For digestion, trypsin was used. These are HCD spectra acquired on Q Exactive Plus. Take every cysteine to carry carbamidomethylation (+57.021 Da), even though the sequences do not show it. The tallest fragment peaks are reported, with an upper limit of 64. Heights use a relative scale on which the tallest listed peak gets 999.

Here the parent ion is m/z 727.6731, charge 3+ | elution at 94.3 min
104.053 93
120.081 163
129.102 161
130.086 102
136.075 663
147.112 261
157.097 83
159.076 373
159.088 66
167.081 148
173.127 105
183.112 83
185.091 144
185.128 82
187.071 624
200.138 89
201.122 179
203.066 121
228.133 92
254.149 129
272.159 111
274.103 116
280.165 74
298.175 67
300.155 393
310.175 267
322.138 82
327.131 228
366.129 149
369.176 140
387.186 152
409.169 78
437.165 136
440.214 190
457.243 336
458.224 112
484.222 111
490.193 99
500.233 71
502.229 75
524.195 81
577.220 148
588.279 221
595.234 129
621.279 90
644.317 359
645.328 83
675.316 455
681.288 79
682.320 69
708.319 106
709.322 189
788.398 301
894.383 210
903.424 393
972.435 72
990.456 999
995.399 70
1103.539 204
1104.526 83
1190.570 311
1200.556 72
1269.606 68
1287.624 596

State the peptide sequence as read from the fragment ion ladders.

The neutral mass of the precursor (m/z 727.6731, 3+) is 2179.997 Da.

y ladder, starting at 19.018 for water plus a proton, read from the C-terminus:
y1 147.112: +128.094 = K
y2 310.175: +163.063 = Y
y3 457.243: +147.068 = F
y4 588.279: +131.036 = M
y5 675.316: +87.037 = S
y6 788.398: +113.082 = L/I
y7 903.424: +115.026 = D
y8 990.456: +87.032 = S
y9 1103.539: +113.083 = L/I
y10 1190.570: +87.031 = S
y11 1287.624: +97.054 = P
From: last y ion; to: whole peptide (MH+); difference: 893.38 = a gap, left open

b series from the N-terminal end, starting value H+ (1.007):
b? 187.071: +186.064 = a gap that may be W, or A + D, or E + G (this step gives no order)
b? 300.155: +113.084 = L/I
b? 387.186: +87.031 = S
b? 458.224: +71.038 = A
b? 708.319: +250.095 = a gap that may be S + Y (this step gives no order)
b? 894.383: +186.064 = a gap that may be W, or A + D, or E + G (this step gives no order)

These singly charged ions give only part of the sequence: <186.064>LSA<250.095><186.064>PSLSDLSMFYK. Any L could be I.

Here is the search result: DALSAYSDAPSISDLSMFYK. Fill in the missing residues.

- DA: calculated 186.064, observed 186.064
- YS: calculated 250.095, observed 250.095
- DA: calculated 186.064, observed 186.064
Total: 2179.998 Da calculated, 2179.997 Da from the precursor.

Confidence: 99%
Ions assigned:
147.112,y1
310.175,y2
457.243,y3
588.279,y4
675.316,y5
788.398,y6
903.424,y7
990.456,y8
1103.539,y9
1190.570,y10
1287.624,y11
644.317,y11^2+
187.071,b2
300.155,b3
387.186,b4
458.224,b5
708.319,b7
894.383,b9
129.102,y1-H2O
130.086,y1-NH3
1269.606,y11-H2O
369.176,b4-H2O
440.214,b5-H2O
159.076,a2
272.159,a3
157.097,internal PS-CO
167.081,internal PS-H2O
173.127,internal LS-CO
183.112,internal LS-H2O
185.091,internal PS
185.128,internal AL
201.122,internal LS
203.066,internal SD
274.103,internal SDA
280.165,internal PSI-H2O
298.175,internal PSI
322.138,internal SAY
366.129,internal YSD
409.169,internal SAYS
437.165,internal AYSD
500.233,internal PSISD
104.053,imm(M)
120.081,imm(F)
136.075,imm(Y)